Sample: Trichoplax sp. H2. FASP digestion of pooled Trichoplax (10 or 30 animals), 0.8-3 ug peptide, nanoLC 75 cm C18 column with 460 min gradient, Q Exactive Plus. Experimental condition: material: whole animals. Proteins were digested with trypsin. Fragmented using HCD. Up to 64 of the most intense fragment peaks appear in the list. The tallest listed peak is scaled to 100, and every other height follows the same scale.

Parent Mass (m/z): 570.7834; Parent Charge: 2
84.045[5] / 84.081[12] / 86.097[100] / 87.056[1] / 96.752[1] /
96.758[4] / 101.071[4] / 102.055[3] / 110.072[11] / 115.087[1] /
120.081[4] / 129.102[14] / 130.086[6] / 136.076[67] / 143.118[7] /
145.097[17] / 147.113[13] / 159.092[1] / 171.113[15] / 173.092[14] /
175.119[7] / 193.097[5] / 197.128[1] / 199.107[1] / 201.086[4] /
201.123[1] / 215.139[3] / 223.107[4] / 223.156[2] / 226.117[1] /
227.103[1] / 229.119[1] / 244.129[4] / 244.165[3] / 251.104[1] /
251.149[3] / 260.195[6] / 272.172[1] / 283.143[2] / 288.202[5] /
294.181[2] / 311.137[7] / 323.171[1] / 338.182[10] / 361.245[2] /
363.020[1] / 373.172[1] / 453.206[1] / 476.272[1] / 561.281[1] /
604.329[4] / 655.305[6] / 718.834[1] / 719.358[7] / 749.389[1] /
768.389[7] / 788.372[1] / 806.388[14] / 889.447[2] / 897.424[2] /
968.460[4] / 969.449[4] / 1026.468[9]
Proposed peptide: IGYSDQDTIK isolated at M+1 (0.90)
PTMs: none
Monoisotopic mass: 1138.5506 Da
Intensity explained: 67%
Bonds covered: 9 of 9
Order taken from the database: none
Peak labels:
- imm. Q-NH3, 84.05
- imm. K-NH3, 84.08
- imm. L/I, 86.10
- imm. Q, 101.07
- y1-H2O+, 129.10
- y1-NH3+, 130.09
- imm. Y, 136.08
- a2+, 143.12
- y1+, 147.11
- b2+, 171.11
- int TI-H2O, 197.13
- int TI, 215.14
- int YS-CO, 223.11
- int YS, 251.10
- y2+, 260.20
- y3+, 361.25
- y4+, 476.27
- prec-H2O++, 561.28
- y5+, 604.33
- y6+, 719.36
- y7-H2O+, 788.37
- y7+, 806.39
- y8+, 969.45
- y9+, 1026.47
Probable co-eluting peptide: TAAELTTDYR, 2+, precursor 570.78. Ions: b2+ 173.09, y1+ 175.12, b3+ 244.13, y2+ 338.18, b4+ 373.17, y3+ 453.21, y5+ 655.31, y6+ 768.39, y7+ 897.42, y8+ 968.46